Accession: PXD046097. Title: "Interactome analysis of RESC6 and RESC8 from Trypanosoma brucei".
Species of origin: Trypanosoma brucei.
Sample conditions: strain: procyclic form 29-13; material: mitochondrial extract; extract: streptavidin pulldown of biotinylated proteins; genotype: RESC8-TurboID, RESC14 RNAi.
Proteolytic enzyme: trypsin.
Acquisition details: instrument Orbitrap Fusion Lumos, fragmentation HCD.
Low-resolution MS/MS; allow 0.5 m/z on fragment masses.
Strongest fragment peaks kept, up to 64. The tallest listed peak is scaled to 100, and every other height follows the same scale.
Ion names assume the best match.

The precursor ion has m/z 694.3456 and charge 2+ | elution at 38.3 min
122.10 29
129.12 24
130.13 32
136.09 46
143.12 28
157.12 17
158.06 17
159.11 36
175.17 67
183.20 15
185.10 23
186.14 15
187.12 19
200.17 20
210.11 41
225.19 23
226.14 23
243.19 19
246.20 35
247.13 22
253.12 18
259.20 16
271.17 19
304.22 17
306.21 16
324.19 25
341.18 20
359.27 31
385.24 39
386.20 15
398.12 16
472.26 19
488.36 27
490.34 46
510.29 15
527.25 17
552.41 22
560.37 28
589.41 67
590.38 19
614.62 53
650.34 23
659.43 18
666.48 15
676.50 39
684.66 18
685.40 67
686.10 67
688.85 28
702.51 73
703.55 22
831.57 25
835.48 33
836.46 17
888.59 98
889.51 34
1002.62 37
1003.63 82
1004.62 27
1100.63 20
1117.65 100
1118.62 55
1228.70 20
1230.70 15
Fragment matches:
- 143.12: b(2)
- 157.12: y(1)-H2O
- 175.17: y(1)
- 243.19: a(3)
- 246.20: y(2)
- 253.12: b(3)-H2O
- 271.17: b(3)
- 359.27: y(3)
- 385.24: b(4)
- 472.26: a(5)
- 488.36: y(4)
- 589.41: y(5)
- 590.38: y(5) isotope
- 685.40: parent-H2O^2+
- 702.51: y(6)
- 703.55: y(6) isotope
- 831.57: y(7)
- 888.59: y(8)
- 889.51: y(8) isotope
- 1003.63: y(9)
- 1004.62: y(9) isotope
- 1117.65: y(10)
- 1118.62: y(10) isotope
Assignment: AAQNDGELTELAR [almost certain]
Formula: C56H94N18O23
Calculated mass: 1386.6739 Da
Explained intensity: 49%
Bonds covered: 11 of 12
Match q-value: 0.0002
Protein's organism: Trypanosoma brucei
Neutral mass: 1386.677 Da